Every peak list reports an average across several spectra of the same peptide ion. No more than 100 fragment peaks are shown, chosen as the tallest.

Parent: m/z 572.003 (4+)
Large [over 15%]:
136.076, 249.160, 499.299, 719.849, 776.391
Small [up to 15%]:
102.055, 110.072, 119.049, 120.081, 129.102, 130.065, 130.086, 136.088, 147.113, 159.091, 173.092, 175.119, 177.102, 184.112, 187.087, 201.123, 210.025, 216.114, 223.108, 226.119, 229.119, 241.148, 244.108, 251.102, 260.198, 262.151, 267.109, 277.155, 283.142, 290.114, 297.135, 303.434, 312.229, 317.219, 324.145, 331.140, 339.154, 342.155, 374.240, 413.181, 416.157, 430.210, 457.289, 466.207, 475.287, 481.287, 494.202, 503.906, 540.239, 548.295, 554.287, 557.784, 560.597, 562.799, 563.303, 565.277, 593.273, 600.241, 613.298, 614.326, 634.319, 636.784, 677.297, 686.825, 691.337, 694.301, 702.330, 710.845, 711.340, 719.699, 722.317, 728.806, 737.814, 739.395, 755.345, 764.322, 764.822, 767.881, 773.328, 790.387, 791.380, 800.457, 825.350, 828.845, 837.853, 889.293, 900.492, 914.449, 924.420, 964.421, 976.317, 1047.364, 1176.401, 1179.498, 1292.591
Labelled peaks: 102.06 Imm-E | 110.07 Imm-H | 120.08 Imm-F | 136.08 Imm-Y | 159.09 Imm-W | 175.12 y1 | 223.11 a2 | 251.10 b2 | 290.11 b3-H2O | 331.14 internal SGW | 416.16 internal HYD | 430.21 internal SGWV | 457.29 y4 | 466.21 a4 | 494.20 b4 | 565.28 a5 | 593.27 b5 | 722.32 b6 | 737.81 y12-H2O(2+) | 837.85 y14-H2O(2+)
Ranking:
1. YSGWVEAFDNDEHYDPGKR - 0.90
Mods: none
Elemental formula: C102H137N27O34
Theoretical neutral mass: 2283.9821 Da
Bond coverage: 6 of 18

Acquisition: The biological material was derived from Escherichia coli. Fragmentation was carried out by HCD.